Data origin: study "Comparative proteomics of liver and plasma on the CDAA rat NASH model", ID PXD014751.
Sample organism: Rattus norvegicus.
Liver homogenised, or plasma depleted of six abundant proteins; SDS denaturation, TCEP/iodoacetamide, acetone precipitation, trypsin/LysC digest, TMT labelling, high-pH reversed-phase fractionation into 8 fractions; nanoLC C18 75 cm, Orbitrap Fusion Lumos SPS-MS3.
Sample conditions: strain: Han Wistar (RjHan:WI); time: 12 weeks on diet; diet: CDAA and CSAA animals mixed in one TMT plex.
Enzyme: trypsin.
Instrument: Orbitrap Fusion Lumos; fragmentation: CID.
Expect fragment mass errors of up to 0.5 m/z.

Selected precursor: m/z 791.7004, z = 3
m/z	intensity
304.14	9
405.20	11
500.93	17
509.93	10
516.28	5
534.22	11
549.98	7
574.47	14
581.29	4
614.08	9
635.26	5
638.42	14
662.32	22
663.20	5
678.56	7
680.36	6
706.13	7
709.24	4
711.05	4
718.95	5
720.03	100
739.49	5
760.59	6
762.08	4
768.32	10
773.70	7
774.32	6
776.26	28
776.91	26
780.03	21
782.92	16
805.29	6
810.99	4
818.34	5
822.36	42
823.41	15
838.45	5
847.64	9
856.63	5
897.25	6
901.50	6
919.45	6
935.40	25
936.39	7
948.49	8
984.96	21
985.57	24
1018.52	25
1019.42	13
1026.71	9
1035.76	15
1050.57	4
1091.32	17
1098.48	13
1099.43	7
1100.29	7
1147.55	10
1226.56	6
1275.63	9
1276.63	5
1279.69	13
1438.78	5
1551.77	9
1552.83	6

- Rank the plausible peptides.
  (tmt)-LAEC(cam)DTVEQYIC(cam)QETER 99%

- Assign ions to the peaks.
  m/z 720.03: b10^2+
m/z 822.36: y6
m/z 776.26: b11^2+
m/z 1018.52: b7
m/z 935.40: y7
m/z 662.32: y5
m/z 984.96: b14^2+
m/z 823.41: y6 isotope
m/z 1035.76: b15^2+
m/z 574.47: b8^2+
m/z 638.42: b9^2+
m/z 1098.48: y8
m/z 1019.42: b7 isotope
m/z 534.22: y4
m/z 405.20: y3
m/z 1147.55: b8
m/z 509.93: b7^2+
m/z 614.08: y9^2+
m/z 1026.71: b15-H2O^2+
m/z 847.64: b12-H2O^2+
m/z 1275.63: b9
m/z 1551.77: b11
m/z 304.14: y2
m/z 549.98: y8^2+
m/z 936.39: y7 isotope
m/z 1099.43: y8 isotope
m/z 678.56: y10^2+
m/z 919.45: b6
m/z 805.29: y6-NH3
m/z 1552.83: b11 isotope
m/z 901.50: b6-H2O
m/z 1226.56: y9
m/z 663.20: y5 isotope
m/z 516.28: y4-H2O
m/z 856.63: b12^2+
m/z 718.95: y11-H2O^2+
m/z 1276.63: b9 isotope
m/z 1438.78: b10
m/z 818.34: b5
m/z 711.05: b10-H2O^2+